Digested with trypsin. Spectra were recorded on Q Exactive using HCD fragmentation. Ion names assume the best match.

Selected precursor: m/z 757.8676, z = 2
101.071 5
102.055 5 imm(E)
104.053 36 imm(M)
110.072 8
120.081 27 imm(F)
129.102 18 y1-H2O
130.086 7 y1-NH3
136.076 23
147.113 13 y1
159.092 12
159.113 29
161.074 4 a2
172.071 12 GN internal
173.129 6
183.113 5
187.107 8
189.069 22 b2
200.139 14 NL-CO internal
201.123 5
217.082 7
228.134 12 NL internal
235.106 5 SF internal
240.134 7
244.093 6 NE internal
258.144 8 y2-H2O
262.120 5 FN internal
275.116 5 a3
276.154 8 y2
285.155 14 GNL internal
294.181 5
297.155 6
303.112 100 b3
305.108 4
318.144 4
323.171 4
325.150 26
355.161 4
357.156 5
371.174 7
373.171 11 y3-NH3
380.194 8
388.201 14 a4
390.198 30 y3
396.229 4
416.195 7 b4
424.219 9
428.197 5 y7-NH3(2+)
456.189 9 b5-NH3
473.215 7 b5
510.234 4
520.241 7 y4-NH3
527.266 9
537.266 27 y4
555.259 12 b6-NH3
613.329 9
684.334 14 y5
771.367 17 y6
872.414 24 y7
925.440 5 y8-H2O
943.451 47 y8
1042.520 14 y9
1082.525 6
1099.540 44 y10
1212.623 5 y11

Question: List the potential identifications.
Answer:
  MGNLGVATSFFNEK (confidence 99%)

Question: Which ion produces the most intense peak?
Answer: Peak m/z 303.112 -> b3: the first 3 residues (MGN), charge 1+.

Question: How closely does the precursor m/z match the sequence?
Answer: Theoretical m/z = 757.8690, thus error = -1.9 ppm.

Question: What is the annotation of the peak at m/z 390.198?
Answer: The annotation at m/z 390.198 is y3, which stands for the last 3 residues (NEK), charge 1+.

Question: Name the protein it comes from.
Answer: ATP-dependent RNA helicase bel (bel, Q9VHP0), residues 653 to 666; it is shared, with other genes numbering 1.